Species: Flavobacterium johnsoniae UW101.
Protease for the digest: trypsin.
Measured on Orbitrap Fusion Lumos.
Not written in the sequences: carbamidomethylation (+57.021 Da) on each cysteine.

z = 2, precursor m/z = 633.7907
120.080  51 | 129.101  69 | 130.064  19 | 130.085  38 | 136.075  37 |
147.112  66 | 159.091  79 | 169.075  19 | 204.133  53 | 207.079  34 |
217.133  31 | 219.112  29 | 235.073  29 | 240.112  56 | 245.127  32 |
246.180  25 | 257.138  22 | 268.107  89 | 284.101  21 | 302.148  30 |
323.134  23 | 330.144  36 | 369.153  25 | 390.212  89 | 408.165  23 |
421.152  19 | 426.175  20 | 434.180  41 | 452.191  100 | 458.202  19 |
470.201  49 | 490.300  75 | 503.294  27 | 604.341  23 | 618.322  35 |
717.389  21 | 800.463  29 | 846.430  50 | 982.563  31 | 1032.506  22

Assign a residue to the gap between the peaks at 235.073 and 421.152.
The distance between the peaks is 186.079, which fits the residue mass of tryptophan (W), 186.079.

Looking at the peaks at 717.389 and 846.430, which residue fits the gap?
The residue mass of glutamate (E) is 129.043, which matches the gap of 129.041.

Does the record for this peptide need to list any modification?
Yes, the peptide bears oxidation on M1.

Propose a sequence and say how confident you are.
M(ox)SWEVDIWGK
How sure: 0.99

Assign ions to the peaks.
147.11 y1, 204.13 y2, 390.21 y3, 503.29 y4, 618.32 y5, 717.39 y6, 846.43 y7, 1032.51 y8, 235.07 b2, 421.15 b3, 129.10 y1-H2O, 130.09 y1-NH3, 207.08 a2, 159.09 imm(W)

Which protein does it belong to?
RND efflux system, outer membrane lipoprotein, NodT family (Fjoh_3226, A5FEY6), residues 139 to 148.